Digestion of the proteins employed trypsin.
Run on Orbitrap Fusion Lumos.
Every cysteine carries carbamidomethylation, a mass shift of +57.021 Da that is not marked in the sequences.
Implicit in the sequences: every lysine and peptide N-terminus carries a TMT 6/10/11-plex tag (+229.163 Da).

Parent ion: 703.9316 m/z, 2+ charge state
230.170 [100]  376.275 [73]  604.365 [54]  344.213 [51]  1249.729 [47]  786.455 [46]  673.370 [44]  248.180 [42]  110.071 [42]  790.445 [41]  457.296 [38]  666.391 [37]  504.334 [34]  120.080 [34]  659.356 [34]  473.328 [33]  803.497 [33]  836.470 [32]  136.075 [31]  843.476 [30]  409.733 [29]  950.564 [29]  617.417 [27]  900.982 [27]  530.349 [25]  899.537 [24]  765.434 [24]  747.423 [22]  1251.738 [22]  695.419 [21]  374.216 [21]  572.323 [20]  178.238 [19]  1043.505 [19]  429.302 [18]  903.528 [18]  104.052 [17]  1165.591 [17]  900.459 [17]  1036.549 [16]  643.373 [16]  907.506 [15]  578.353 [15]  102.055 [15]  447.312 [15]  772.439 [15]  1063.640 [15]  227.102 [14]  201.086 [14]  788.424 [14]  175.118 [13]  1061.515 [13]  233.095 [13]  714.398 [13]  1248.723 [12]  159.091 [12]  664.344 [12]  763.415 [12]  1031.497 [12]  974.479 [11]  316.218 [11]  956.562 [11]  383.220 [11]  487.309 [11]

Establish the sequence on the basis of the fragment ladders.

From precursor m/z 703.9316 and charge 2+, the neutral mass comes to 1405.849 Da.

y ladder, read from the C-terminal end, beginning with water plus a proton (19.018):
y1 376.275: +357.257 = K(+229.16)
y2 504.334: +128.059 = Q
y3 617.417: +113.083 = L/I
y4 803.497: +186.080 = W
y5 950.564: +147.067 = F
y6 1063.640: +113.076 = L/I
Step from the last y ion to MH+: 343.22 = N with the terminal +229.16

The b ladder begins at 1.007 (a proton) and is read from the N-terminus:
b1 344.213: +343.206 = N with the terminal +229.16
b2 457.296: +113.083 = L/I
b3 604.365: +147.069 = F
b4 790.445: +186.080 = W
b5 903.528: +113.083 = L/I
From the last b ion to the whole peptide (MH+ - H2O): 485.32 = tentatively K(+229.16) + Q, order unknown

The spectrum matches NLFWIQK, whose calculated mass is 1405.849 Da. The masses do not tell L from I, so that choice is not read from the ladders.

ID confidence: secure
What each peak is: 120.08: imm(F); 159.09: imm(W); 230.17: intact tag; 316.22: a1; 344.21: b1; 376.28: y1; 429.30: a2; 457.30: b2; 487.31: y2-NH3; 504.33: y2; 604.37: b3; 617.42: y3; 695.42: p-NH3++; 772.44: b4-H2O; 790.45: b4; 803.50: y4; 903.53: b5; 950.56: y5; 1063.64: y6